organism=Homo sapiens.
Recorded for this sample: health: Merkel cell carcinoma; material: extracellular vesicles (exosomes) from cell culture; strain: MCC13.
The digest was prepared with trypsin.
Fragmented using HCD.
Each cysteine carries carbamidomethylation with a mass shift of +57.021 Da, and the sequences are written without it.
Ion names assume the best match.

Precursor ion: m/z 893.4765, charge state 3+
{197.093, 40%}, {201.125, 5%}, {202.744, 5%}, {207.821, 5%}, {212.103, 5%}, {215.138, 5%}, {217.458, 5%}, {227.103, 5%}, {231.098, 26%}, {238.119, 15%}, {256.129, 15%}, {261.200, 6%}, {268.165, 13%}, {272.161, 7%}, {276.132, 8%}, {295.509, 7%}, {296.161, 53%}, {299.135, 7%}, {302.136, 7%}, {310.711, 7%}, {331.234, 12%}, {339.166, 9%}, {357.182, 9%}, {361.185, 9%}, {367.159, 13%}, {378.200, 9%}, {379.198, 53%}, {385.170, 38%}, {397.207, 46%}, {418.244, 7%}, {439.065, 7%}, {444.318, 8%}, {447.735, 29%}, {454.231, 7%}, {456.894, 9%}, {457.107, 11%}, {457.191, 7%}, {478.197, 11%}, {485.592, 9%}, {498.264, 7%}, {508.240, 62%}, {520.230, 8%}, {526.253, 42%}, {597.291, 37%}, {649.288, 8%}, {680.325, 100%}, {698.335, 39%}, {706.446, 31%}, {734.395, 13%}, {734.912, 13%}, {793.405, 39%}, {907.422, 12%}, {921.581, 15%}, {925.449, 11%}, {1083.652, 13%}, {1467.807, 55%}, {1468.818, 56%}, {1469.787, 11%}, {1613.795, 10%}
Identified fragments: 331.23 [y3 +ALK], 444.32 [y4 +I], 706.45 [y6 +YV], 1083.65 [y9 +YTI], 1467.81 [y13], 734.40 [y13²⁺], 197.09 [b2 +(+42.01)-PG], 296.16 [b3 +V], 397.21 [b4 +T], 526.25 [b5 +E], 597.29 [b6 +A], 698.34 [b7 +T], 379.20 [b4-H2O], 508.24 [b5-H2O], 680.33 [b7-H2O], 793.41 [b8-H2O], 268.17 [a3], 201.13 [int. VT], 215.14 [int. TI], 227.10 [int. EP], 231.10 [int. TE], 238.12 [int. PGT-H2O], 256.13 [int. PGT], 272.16 [int. ITG], 302.14 [int. TEA], 378.20 [int. YTI], 385.17 [int. EPGT], 1468.82 [y13 isotope]
Likeliest peptide: (+42.01)-PGVTEATITGLEPGTEYTIYVIALK (good)
Modifications: acetylation on the N-terminus | Precursor mass error: -0.9 ppm | Share of listed intensity explained: 75% | Cleavages seen: 11 of 24 | From protein: Fibronectin (FN1, P02751) | Protein's organism: Homo sapiens | Neutral mass: 2677.408 Da | Order not shown by the fragments: P1-G2, I8-E12, P13-E16, Y17-I19, Y20-V21, A23-K25